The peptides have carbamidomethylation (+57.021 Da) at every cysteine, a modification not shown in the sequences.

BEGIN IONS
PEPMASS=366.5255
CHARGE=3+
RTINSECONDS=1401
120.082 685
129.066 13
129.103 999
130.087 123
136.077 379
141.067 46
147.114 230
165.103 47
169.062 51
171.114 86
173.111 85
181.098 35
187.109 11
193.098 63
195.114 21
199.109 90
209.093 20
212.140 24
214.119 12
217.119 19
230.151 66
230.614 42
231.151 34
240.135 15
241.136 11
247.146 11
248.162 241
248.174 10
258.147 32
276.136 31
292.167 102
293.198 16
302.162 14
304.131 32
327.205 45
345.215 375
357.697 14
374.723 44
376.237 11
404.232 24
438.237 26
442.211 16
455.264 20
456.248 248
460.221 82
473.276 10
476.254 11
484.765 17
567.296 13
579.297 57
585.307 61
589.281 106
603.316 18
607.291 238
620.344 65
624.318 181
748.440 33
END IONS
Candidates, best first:
1. EGYKFQPTK (prob. 99%)
Explained intensity: 79%
Backbone bonds with an ion: 7 of 8
Neutral mass: 1096.555 Da
Fragment assignments:
* 120.082 = imm F
* 129.103 = y(1)-H2O
* 130.087 = y(1)-NH3
* 136.077 = imm Y
* 147.114 = y(1)
* 169.062 = b(2)-H2O
* 171.114 = int. PT-CO
* 173.111 = y(3)(2+)
* 181.098 = int. PT-H2O
* 199.109 = int. PT
* 230.151 = y(2)-H2O
* 230.614 = b(4)-H2O(2+)
* 248.162 = y(2)
* 276.136 = int. FQ
* 292.167 = int. YK
* 302.162 = y(5)-NH3(2+)
* 327.205 = y(3)-H2O
* 345.215 = y(3)
* 374.723 = y(6)(2+)
* 404.232 = int. KFQ
* 455.264 = y(4)-H2O
* 460.221 = b(4)-H2O
* 473.276 = y(4)
* 476.254 = y(8)-NH3(2+)
* 484.765 = y(8)(2+)
* 567.296 = int. YKFQ
* 603.316 = y(5)-NH3
* 607.291 = b(5)-H2O
* 620.344 = y(5)
* 748.440 = y(6)

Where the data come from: Digestion: trypsin. Acquisition details: instrument Orbitrap Exploris 480, fragmentation HCD.